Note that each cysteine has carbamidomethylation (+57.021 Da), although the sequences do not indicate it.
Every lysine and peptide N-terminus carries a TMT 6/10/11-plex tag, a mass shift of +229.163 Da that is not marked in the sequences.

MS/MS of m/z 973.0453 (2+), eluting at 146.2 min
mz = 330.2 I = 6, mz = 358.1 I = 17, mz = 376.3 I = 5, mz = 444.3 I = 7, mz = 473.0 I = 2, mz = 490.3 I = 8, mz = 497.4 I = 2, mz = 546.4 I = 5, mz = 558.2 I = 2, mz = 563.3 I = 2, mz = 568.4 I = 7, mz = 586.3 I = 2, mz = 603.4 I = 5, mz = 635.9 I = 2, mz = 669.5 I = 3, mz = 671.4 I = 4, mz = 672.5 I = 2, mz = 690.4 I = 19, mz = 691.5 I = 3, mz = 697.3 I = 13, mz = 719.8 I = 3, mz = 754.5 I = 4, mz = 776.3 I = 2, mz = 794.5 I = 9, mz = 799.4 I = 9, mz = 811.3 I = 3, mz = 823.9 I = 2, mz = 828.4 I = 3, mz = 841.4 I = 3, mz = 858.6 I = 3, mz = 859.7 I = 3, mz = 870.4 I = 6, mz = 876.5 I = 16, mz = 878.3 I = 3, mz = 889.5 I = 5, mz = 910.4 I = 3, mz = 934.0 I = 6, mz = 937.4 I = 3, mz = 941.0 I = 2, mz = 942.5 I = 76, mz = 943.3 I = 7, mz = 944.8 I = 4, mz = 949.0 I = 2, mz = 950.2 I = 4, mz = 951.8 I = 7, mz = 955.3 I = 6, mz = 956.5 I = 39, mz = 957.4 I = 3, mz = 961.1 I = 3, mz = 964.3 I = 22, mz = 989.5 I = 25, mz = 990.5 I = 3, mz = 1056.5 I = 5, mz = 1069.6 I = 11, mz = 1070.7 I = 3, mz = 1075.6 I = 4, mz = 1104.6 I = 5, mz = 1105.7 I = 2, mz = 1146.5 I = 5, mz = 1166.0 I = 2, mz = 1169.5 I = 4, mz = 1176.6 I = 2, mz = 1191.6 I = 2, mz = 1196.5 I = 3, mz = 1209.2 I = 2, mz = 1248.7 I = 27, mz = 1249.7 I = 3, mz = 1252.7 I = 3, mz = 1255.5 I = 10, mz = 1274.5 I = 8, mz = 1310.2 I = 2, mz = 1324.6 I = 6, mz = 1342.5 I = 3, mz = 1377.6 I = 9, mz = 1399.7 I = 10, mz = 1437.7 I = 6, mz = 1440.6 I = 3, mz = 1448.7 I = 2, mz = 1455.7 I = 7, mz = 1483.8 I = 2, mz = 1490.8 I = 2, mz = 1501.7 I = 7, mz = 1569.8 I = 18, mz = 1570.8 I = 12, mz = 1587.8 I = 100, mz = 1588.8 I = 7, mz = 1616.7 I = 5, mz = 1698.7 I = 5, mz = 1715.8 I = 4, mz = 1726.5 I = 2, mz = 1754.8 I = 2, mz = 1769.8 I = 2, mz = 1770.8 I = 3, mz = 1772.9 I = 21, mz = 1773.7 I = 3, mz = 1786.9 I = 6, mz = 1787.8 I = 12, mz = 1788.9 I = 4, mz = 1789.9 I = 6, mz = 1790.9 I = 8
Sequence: QPLEGSDLWSLNK
Match probability: 99%
PTMs: only the fixed ones
Calculated mass: 1944.0722 Da
Intensity explained: 55%
From protein: Multidrug resistance-associated protein 1 (ABCC1, P33527)
Protein's organism: Homo sapiens
Precursor neutral mass: 1944.076 Da
Residues the ladder does not order: none
Peak labels:
330.2: a(1)
358.1: b(1)
376.3: y(1)
490.3: y(2)
568.4: b(3)
586.3: y(3)-NH3
603.4: y(3)
690.4: y(4)
691.5: y(4) isotope
697.3: b(4)
754.5: b(5)
794.5: y(12)^2+
841.4: b(6)
876.5: y(5)
956.5: b(7)
957.4: b(7) isotope
964.3: prec-H2O^2+
989.5: y(6)
990.5: y(6) isotope
1069.6: b(8)
1070.7: b(8) isotope
1104.6: y(7)
1105.7: y(7) isotope
1191.6: y(8)
1248.7: y(9)
1249.7: y(9) isotope
1255.5: b(9)
1324.6: b(10)-H2O
1377.6: y(10)
1437.7: b(11)-H2O
1455.7: b(11)
1490.8: y(11)
1569.8: b(12)
1587.8: y(12)
1588.8: y(12) isotope

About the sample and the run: Species of origin: Homo sapiens. The sample: run type: fraction series; strain: Jurkat; material: cells; health: T-cell acute lymphoblastic leukemia cell line; time: 4 hours; tmt channels: vehicle (DMSO) x3, ALV1 1 µM, ALV2 1 µM; fraction: 5. Digestion: trypsin. How were the spectra acquired? On Orbitrap Fusion Lumos, using CID. Fragments were measured at unit resolution, so match them within 0.5 m/z.